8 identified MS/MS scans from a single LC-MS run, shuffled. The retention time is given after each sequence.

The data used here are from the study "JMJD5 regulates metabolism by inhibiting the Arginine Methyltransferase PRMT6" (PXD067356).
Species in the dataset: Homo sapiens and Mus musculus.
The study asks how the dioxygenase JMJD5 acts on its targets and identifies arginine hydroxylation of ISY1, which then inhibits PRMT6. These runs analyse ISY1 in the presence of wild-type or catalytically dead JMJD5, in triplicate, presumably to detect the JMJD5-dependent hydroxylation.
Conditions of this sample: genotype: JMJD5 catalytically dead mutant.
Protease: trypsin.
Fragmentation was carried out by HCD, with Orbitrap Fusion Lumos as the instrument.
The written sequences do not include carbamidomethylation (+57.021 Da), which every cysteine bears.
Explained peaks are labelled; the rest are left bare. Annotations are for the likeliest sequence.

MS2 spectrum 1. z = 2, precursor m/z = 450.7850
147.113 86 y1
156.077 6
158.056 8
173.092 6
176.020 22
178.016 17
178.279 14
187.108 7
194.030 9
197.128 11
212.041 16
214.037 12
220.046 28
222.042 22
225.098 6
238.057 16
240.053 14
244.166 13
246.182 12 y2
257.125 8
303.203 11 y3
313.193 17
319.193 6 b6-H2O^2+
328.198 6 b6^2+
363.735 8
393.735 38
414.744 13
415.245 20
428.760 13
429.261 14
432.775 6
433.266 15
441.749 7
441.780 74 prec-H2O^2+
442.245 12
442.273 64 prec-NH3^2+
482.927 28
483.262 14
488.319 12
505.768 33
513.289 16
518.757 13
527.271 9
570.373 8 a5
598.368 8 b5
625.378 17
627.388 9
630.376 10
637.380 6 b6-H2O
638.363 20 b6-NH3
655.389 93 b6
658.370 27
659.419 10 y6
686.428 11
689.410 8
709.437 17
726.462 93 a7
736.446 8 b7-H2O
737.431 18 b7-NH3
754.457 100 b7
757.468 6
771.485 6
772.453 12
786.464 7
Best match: QLRSLGVK
Conf.: fairly confident, 90%
Recorded at 20.4 min

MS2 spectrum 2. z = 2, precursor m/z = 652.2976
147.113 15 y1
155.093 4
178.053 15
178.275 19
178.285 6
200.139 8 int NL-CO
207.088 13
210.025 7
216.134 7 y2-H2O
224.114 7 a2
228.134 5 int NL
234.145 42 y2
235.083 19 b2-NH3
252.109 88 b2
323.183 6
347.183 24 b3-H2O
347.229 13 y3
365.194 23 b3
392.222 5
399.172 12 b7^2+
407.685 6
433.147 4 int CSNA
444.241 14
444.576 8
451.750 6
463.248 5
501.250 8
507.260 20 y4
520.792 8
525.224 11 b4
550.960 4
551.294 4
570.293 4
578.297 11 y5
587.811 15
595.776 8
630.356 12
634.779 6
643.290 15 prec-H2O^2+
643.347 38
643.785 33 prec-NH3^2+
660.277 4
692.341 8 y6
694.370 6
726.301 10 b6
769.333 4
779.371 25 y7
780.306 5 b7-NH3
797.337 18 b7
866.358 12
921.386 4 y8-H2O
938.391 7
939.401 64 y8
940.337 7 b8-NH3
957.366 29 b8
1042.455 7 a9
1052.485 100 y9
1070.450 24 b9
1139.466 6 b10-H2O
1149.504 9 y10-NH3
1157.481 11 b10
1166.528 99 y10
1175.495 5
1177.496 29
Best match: HNLCSNACLSK
Conf.: confident, 99%
Recorded at 19.1 min

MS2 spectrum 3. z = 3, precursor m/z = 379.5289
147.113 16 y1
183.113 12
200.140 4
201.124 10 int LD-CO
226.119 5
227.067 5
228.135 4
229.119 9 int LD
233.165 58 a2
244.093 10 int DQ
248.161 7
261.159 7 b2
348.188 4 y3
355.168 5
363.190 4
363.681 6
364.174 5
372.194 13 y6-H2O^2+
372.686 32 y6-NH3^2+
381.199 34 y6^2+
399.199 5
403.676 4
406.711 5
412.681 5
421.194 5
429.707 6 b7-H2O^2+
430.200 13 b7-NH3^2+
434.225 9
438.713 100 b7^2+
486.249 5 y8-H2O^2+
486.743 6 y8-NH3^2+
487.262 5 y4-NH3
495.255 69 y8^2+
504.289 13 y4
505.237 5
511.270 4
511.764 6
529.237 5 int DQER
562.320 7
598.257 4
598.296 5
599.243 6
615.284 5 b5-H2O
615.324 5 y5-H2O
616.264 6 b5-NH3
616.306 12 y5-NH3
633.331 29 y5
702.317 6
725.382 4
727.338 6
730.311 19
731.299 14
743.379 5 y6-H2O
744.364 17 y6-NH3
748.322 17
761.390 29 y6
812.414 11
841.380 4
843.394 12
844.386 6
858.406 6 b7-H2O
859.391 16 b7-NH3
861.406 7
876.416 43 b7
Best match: FLDQERSNK
Conf.: confident, 99%
Probable second peptide in the scan: VQVSYKGETK (3+, m/z 380.21): 228.135 is b2, 248.161 is y2, 434.225 is y4, 562.320 is y5, 725.382 is y6, 812.414 is y7
Recorded at 17.9 min

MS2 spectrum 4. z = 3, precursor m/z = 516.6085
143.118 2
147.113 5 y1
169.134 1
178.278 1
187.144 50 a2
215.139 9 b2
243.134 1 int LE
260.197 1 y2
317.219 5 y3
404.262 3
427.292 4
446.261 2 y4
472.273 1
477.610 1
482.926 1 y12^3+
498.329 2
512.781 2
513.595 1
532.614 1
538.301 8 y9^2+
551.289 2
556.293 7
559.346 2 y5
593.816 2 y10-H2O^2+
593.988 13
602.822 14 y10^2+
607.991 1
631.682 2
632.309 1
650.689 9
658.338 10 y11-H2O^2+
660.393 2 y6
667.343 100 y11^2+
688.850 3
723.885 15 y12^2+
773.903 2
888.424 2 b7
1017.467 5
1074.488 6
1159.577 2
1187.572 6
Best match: TLEECRVTLEGLK
Conf.: confident, 99%
Recorded at 33.1 min

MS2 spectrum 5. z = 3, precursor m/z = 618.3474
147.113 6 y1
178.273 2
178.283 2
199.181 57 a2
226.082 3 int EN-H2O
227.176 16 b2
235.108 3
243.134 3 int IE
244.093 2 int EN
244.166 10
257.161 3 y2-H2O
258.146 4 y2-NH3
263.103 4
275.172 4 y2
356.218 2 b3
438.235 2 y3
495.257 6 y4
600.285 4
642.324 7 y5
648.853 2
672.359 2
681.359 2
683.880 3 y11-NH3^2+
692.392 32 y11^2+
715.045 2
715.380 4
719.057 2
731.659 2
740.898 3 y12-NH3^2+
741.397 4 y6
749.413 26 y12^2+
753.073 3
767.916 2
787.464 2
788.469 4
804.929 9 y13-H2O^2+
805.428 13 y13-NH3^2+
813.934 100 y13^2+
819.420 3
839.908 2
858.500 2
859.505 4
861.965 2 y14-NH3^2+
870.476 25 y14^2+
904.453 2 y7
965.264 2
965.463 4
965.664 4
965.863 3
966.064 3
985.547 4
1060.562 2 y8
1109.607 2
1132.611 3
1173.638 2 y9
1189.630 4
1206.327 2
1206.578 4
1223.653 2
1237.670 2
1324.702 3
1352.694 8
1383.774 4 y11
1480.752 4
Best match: LIENPLLRYVFGYQK
Conf.: confident, 99%
Recorded at 52.3 min

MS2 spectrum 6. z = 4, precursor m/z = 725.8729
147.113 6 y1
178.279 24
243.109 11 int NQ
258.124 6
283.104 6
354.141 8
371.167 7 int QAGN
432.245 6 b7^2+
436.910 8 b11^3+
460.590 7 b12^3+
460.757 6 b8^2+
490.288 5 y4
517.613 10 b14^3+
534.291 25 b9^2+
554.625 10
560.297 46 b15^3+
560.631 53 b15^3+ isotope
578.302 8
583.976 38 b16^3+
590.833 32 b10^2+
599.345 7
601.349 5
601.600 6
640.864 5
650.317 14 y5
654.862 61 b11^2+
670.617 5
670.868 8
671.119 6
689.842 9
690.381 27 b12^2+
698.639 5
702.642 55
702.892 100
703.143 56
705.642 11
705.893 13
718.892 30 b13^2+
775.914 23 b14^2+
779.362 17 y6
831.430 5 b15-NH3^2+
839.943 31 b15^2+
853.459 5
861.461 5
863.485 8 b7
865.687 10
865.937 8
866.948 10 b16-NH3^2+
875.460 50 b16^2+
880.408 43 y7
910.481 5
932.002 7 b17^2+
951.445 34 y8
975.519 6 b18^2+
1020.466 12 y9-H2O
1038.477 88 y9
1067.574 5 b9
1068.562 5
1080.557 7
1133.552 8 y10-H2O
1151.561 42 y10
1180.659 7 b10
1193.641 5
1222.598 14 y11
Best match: HQQRSIIGFLQAGNQALSATECTLEK
Conf.: confident, 99%
Recorded at 46.5 min

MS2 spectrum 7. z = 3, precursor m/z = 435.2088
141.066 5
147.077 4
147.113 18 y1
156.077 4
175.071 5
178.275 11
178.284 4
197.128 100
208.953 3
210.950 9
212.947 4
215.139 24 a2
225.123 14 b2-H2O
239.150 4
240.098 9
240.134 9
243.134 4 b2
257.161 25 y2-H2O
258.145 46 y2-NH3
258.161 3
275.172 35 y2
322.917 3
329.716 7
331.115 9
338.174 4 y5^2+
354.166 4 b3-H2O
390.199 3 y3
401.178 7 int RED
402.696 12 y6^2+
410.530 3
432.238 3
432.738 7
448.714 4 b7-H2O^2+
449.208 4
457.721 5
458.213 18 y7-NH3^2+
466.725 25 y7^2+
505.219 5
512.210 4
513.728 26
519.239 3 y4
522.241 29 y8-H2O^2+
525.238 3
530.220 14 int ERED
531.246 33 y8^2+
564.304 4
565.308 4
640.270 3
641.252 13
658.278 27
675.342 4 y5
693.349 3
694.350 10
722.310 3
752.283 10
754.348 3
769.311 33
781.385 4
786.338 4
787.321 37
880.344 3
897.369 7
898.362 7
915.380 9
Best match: ELEQEREDQK
Conf.: confident, 99%
Recorded at 7.6 min

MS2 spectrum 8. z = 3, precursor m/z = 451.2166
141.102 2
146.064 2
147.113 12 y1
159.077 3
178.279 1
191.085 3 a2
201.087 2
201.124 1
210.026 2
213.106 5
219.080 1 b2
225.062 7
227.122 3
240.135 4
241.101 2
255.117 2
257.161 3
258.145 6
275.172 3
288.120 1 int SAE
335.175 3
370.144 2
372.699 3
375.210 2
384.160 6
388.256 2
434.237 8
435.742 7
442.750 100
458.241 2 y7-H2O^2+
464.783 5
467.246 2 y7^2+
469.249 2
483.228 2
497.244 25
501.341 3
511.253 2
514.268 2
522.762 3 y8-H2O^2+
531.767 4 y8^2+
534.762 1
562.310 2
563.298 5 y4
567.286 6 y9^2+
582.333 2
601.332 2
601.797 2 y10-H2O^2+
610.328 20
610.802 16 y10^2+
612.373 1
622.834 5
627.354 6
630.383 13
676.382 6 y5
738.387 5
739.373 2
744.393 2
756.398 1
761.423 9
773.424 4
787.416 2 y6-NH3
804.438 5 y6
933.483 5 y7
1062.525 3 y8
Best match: MSAEEQLERMK
Conf.: confident, 99%
Recorded at 28.1 min